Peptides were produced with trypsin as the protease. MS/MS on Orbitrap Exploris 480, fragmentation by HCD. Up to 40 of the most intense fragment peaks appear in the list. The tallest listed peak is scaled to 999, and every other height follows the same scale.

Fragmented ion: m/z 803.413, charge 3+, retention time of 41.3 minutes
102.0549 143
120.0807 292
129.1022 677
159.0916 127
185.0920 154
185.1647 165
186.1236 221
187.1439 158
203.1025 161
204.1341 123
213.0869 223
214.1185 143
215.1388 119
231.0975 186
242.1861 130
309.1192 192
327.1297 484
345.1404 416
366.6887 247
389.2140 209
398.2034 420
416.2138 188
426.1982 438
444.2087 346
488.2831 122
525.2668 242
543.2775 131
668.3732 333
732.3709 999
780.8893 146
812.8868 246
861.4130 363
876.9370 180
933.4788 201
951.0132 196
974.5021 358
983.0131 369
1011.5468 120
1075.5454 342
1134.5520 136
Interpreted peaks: 204.1341 is y2; 389.2140 is y4; 488.2831 is y5; 732.3709 is y7; 366.6887 is y7++; 861.4130 is y8; 974.5021 is y9; 1075.5454 is y10; 812.8868 is y15++; 876.9370 is y16++; 933.4788 is y17++; 983.0131 is y18++; 231.0975 is b2; 345.1404 is b3; 444.2087 is b4; 543.2775 is b5; 129.1022 is y1-H2O; 186.1236 is y2-H2O; 668.3732 is y7-CH4SO; 1011.5468 is y10-CH4SO; 780.8893 is y15-CH4SO++; 951.0132 is y18-CH4SO++; 213.0869 is b2-H2O; 327.1297 is b3-H2O; 426.1982 is b4-H2O; 525.2668 is b5-H2O; 102.0549 is a1; 203.1025 is a2; 416.2138 is a4; 187.1439 is internal-TI-CO; 214.1185 is internal-NV; 215.1388 is internal-TI; 242.1861 is internal-LK; 120.0807 is immonium F
Top hit: ETNVVLKPGM[Oxidation]TFTIEPM[Oxidation]VNAGK
Match probability: 99%
PTMs: oxidation on M10 and oxidation on M17
Formula: C105H174N26O34S2
Theoretical neutral mass: 2407.2127 Da
Bond coverage: 13 of 21
Measured neutral mass: 2407.217 Da
Order taken from the database: E1-T2, P8-F12, P16-M17, N19-A20, G21-K22